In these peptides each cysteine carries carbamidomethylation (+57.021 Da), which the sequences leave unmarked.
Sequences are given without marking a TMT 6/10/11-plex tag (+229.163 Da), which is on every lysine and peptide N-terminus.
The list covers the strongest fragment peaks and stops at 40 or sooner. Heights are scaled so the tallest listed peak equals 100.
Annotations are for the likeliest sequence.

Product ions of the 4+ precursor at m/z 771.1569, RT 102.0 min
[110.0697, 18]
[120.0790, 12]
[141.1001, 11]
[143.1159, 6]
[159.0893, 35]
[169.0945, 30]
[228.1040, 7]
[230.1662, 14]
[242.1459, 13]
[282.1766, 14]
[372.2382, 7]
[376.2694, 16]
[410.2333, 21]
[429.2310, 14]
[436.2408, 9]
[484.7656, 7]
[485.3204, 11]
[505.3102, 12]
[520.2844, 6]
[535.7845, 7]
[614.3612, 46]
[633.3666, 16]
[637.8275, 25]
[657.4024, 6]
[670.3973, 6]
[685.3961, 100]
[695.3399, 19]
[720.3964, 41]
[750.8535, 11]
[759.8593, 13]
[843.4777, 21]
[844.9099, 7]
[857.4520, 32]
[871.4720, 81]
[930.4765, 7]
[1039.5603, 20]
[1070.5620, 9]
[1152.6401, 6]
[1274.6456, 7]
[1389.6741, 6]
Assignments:
376.2694 → y1
505.3102 → y2
633.3666 → y3
720.3964 → y4
857.4520 → y5
429.2310 → y5^2+
1070.5620 → y8
535.7845 → y8^2+
1274.6456 → y10
637.8275 → y10^2+
1389.6741 → y11
695.3399 → y11^2+
759.8593 → y12^2+
844.9099 → y14^2+
372.2382 → b2
485.3204 → b3
614.3612 → b4
685.3961 → b5
871.4720 → b6
1039.5603 → b8
1152.6401 → b9
750.8535 → y12-H2O^2+
657.4024 → a5
843.4777 → a6
141.1001 → PA-CO internal
169.0945 → PA internal
242.1459 → LQ internal
282.1766 → PAL internal
410.2333 → PALQ internal
110.0697 → H immonium
120.0790 → F immonium
159.0893 → W immonium
230.1662 → cleaved tag
Putative peptide: AALEAWPALQIAVEN[Deamidated]GFGGVHSQEK
Confidence: 0.99
Theoretical neutral mass: 3080.6337 Da
Error: -11.4 ppm
Explained intensity: 94%
Backbone bonds with an ion: 17 of 24
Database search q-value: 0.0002
From protein: Pre-rRNA-processing protein TSR2 homolog (Tsr2, Q8C8T8)
Protein's organism: Mus musculus

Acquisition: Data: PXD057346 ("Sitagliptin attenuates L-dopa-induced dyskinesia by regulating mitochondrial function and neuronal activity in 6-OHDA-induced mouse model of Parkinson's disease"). The sample comes from Mus musculus. The sample: run type: fraction series; material: striatum; mixed conditions: vehicle + L-dopa and sitagliptin + L-dopa; fraction: fraction 07. The proteins were cleaved with trypsin. Instrument = Orbitrap Exploris 240; fragmentation = HCD.